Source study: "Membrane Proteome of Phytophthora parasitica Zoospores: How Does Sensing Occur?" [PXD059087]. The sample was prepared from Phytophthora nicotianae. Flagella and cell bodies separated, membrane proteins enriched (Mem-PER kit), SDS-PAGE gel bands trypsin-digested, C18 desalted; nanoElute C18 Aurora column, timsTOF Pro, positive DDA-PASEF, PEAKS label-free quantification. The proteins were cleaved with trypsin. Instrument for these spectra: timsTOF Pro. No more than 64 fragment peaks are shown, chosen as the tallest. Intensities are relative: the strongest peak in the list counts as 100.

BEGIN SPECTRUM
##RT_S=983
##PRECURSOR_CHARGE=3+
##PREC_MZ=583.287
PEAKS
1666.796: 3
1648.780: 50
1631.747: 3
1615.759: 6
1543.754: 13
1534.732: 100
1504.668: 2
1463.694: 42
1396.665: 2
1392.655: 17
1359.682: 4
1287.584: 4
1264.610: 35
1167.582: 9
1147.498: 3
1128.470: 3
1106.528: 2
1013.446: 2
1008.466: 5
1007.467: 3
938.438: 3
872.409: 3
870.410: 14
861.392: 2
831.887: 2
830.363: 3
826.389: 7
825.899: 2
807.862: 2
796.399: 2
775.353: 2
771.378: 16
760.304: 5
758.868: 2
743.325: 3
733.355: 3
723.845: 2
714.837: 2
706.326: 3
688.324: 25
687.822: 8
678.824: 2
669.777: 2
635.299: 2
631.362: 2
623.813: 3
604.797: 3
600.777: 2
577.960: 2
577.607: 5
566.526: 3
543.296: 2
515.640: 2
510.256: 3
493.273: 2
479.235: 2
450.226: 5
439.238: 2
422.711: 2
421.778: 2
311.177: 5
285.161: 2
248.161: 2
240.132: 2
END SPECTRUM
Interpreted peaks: 248.161 (y2); 450.226 (y4); 870.410 (y7); 1007.467 (y8); 1106.528 (y9); 1264.610 (y11); 1392.655 (y12); 1463.694 (y13); 1534.732 (y14); 1648.780 (y15); 285.161 (b3); 687.822 (y12-H2O 2+); 688.324 (y12-NH3 2+); 723.845 (y13-NH3 2+); 758.868 (y14-H2O 2+); 1631.747 (y15-NH3); 577.607 (parent-NH3 3+)
Leading candidate: VNAAQGTVHVC(pam)FSDTK
Conf.: 70%
Could also be: something else [30%]
Observed mass: 1746.839 Da